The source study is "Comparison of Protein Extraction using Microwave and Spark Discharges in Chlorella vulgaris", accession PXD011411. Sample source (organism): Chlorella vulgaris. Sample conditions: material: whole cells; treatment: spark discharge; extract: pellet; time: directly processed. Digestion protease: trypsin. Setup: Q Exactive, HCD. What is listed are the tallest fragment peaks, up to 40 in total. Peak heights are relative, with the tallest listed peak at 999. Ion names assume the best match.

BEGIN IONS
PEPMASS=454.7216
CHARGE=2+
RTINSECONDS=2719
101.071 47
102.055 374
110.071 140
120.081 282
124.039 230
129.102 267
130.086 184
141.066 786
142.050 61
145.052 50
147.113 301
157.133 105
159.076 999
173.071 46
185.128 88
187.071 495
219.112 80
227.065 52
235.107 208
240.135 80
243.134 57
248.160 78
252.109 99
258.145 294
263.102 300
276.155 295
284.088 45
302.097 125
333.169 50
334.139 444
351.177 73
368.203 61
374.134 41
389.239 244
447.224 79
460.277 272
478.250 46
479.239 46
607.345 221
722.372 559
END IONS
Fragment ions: 159.076 is a2, 722.372 is y6, 187.071 is b2, 334.139 is int. DFA, 102.055 is immonium E, 147.113 is y1, 263.102 is int. DF, 276.155 is y2, 258.145 is y2-H2O, 120.081 is immonium F, 460.277 is y4, 129.102 is y1-H2O, 389.239 is y3, 607.345 is y5, 235.107 is int. DF-CO, 130.086 is y1-NH3, 302.097 is b3, 157.133 is int. AL-CO, 185.128 is int. AL, 219.112 is int. FA, 447.224 is int. DFAL, 243.134 is int. LE, 284.088 is b3-H2O
Rank 1: GEDFALEK
Confidence in the match: near certain, 99%
Mods: none; Molecular formula: C40H61N9O15; Share of listed intensity explained: 76%; Bonds covered: 6 of 7; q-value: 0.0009; From protein: Malate dehydrogenase (D9Q98_004174, A0A9D4TRC9); Location: 336-343; Species: Chlorella vulgaris; Measured neutral mass: 907.429 Da; Residues the ladder does not order: G1-E2